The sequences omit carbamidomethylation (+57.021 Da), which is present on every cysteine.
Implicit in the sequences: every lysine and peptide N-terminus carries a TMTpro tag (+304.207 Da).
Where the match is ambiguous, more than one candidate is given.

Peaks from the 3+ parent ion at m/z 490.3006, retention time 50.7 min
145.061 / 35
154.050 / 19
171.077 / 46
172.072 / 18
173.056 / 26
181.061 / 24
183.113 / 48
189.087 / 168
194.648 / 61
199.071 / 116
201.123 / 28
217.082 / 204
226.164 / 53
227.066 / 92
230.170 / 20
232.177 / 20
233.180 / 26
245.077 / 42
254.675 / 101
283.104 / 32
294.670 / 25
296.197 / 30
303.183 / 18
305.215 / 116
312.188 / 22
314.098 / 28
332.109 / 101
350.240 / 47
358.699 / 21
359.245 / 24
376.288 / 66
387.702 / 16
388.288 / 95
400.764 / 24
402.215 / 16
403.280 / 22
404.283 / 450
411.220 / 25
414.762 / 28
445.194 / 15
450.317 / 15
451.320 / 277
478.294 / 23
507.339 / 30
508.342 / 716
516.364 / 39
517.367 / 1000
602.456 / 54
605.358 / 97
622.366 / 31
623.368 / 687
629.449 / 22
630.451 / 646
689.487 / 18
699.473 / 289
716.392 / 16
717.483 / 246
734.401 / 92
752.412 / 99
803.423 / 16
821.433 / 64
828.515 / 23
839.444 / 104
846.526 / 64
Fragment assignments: 145.06 (internal-DG-CO); 173.06 (internal-DG); 183.11 (internal-LS-H2O); 189.09 (internal-SE-CO); 199.07 (internal-SE-H2O); 201.12 (internal-LS); 217.08 (internal-SE); 226.16 (y1++); 227.07 (internal-ED-H2O); 245.08 (internal-ED); 254.68 (y2++); 303.18 (y3-H2O++); 305.22 (whole tag); 312.19 (y3++); 314.10 (internal-SED-H2O); 332.11 (internal-SED); 376.29 (a1); 404.28 (b1); 411.22 (y5-H2O++); 445.19 (internal-LSED); 451.32 (y1); 508.34 (y2); 517.37 (b2); 602.46 (a3); 605.36 (y3-H2O); 623.37 (y3); 630.45 (b3); 689.49 (a4); 699.47 (b4-H2O); 717.48 (b4); 734.40 (y4-H2O); 752.41 (y4); 821.43 (y5-H2O); 828.52 (b5-H2O); 839.44 (y5); 846.53 (b5)
Candidate sequences:
1. VLLSEDGK - secure
PTMs: only the fixed ones
Chemical formula: C53[13C]14H115N11[15N]4O20
Monoisotopic mass: 1467.8794 Da
Precursor error: +0.4 ppm
Share of listed intensity explained: 89%
Bonds covered: 7 of 7
From protein: WASH complex subunit 5 (Washc5, Q8C2E7)
Protein positions: 129-136
Taxon: Mus musculus
Neutral mass: 1467.880 Da
Residues the ladder does not order: none

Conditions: Sample from Mus musculus. Streptavidin bead enrichment of biotinylated proteins, on-bead trypsin digestion, TMTpro labelling, pooling, high-pH reversed-phase fractionation (6 or 12 fractions); nanoLC on Accucore C18 with FAIMS on Orbitrap Exploris 480 or Ascend, HCD MS2. Sample details: extract: streptavidin-enriched biotinylated proteins; fraction: fraction 6. Digestion enzyme: trypsin. MS/MS fragmentation: HCD.